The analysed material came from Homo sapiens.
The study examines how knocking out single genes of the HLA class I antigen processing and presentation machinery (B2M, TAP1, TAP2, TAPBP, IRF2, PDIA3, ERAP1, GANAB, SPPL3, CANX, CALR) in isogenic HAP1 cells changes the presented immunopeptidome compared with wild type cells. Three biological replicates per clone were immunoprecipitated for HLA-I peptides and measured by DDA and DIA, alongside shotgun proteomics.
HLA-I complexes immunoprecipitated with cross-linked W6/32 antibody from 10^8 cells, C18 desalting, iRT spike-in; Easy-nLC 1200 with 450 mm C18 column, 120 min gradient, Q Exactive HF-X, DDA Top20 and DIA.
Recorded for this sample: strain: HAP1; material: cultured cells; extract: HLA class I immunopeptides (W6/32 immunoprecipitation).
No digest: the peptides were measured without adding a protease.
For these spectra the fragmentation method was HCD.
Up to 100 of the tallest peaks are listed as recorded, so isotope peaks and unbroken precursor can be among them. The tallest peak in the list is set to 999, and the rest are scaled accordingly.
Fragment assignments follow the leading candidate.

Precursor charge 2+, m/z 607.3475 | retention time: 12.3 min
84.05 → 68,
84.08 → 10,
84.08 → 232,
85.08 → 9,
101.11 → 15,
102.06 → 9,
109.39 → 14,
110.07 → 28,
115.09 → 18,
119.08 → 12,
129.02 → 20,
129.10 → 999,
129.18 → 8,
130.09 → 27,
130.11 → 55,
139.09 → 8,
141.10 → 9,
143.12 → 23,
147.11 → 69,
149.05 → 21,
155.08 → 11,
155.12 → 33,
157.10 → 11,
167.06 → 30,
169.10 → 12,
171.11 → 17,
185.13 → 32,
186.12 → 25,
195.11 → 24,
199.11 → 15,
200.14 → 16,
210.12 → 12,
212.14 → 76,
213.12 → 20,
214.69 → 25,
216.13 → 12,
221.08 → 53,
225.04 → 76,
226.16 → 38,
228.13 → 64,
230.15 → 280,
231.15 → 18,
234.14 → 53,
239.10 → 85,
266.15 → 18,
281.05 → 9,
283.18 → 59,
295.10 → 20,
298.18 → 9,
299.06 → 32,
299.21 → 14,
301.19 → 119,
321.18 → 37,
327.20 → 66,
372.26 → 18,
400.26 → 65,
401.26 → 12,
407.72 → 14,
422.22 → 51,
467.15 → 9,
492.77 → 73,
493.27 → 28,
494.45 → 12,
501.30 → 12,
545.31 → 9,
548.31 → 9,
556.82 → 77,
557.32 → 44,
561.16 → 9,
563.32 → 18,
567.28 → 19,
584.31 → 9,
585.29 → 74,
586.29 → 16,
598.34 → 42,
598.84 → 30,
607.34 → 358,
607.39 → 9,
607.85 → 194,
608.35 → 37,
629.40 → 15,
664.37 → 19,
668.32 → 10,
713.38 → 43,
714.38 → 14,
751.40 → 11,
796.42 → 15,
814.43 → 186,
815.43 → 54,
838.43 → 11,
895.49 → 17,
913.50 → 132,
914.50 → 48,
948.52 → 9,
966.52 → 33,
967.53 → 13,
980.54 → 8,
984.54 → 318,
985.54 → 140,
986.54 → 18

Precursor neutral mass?
First m/z − 1.00728, then × 2: 1212.680 Da.

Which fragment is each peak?
129.10 y1-H2O+ | 607.34 parent++ | 984.54 y9+ | 230.15 b2+ | 84.08 immonium K-NH3 | 607.85 parent++ isotope | 814.43 y7+ | 985.54 y9+ isotope | 913.50 y8+ | 301.19 b3+ | 556.82 y10++ | 212.14 b2-H2O+ | 585.29 y5+ | 492.77 y9++ | 147.11 y1+ | 400.26 b4+ | 283.18 b3-H2O+ | 130.11 y1-H2O+ isotope | 815.43 y7+ isotope | 234.14 y2+ | 422.22 y4+ | 914.50 y8+ isotope | 557.32 y10++ isotope | 713.38 y6+ | 598.34 parent-H2O++ | 608.35 parent++ 2nd isotope | 321.18 y3+ | 966.52 y9-H2O+ | 598.84 parent-H2O++ isotope | 493.27 y9++ isotope | 130.09 y1-NH3+ | 143.12 AV-CO internal | 213.12 b2-NH3+ | 567.28 y5-H2O+ | 231.15 b2+ isotope | 372.26 a4+ | 986.54 y9+ 2nd isotope | 895.49 y8-H2O+ | 171.11 AV internal | 200.14 KA internal | 586.29 y5+ isotope | 101.11 immonium K | 796.42 y7-H2O+ | 629.40 b6+ | 299.21 KAV internal | 714.38 y6+ isotope | 407.72 y7++ | 967.53 y9-H2O+ isotope | 216.13 y2-H2O+ | 501.30 b5+ | 401.26 b4+ isotope | 548.31 y10-NH3++ | 85.08 immonium K-NH3 isotope | 980.54 b9+

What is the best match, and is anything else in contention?
* TKAVTKYTSSK 99%